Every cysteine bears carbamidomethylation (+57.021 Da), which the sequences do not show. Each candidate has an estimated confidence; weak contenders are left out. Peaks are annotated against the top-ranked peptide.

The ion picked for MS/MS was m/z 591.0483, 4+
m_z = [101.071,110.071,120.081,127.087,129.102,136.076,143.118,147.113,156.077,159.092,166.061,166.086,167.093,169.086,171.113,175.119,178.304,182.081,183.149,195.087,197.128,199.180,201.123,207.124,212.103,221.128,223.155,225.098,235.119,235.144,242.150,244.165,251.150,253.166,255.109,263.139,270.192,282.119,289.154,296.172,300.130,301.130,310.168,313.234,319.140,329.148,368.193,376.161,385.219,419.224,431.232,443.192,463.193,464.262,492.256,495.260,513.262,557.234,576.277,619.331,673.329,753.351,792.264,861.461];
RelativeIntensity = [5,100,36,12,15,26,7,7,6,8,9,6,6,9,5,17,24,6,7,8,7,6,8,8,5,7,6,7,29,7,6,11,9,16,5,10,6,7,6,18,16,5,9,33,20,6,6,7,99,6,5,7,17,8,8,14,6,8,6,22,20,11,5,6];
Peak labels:
y1 182.081
y2 319.140
y3 376.161
y4 463.193
y5 576.277
y6 673.329
b2 270.192
b3 385.219
b5 619.331
b5^2+ 310.168
b7 861.461
b7^2+ 431.232
b8^2+ 495.260
y2-H2O 301.130
b2-NH3 253.166
b2-NH3^2+ 127.087
b3-NH3 368.193
b4-H2O 464.262
int. GH-CO 167.093
int. GH 195.087
int. LS 201.123
int. PH-CO 207.124
int. NP 212.103
int. HL-CO 223.155
int. SH 225.098
int. PH 235.119
int. QL 242.150
int. HL 251.150
int. SGH 282.119
int. PLSGH 492.256
Q immonium 101.071
H immonium 110.071
F immonium 120.081
Y immonium 136.076
Sequences that fit: {"IRDPHLEQLSHTFNPLSGHY": "very high"}
Modified residues: none
Monoisotopic mass: 2360.1662 Da
Share of listed intensity explained: 66%
Cleavages seen: 11 of 19
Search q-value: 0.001
Protein's organism: Scylla paramamosain

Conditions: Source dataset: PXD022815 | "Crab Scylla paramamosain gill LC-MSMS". Sampled organism(s): Scylla paramamosain. Enzymatic digestion was performed using trypsin. Fragmentation was carried out by HCD, with Orbitrap Fusion Lumos as the instrument.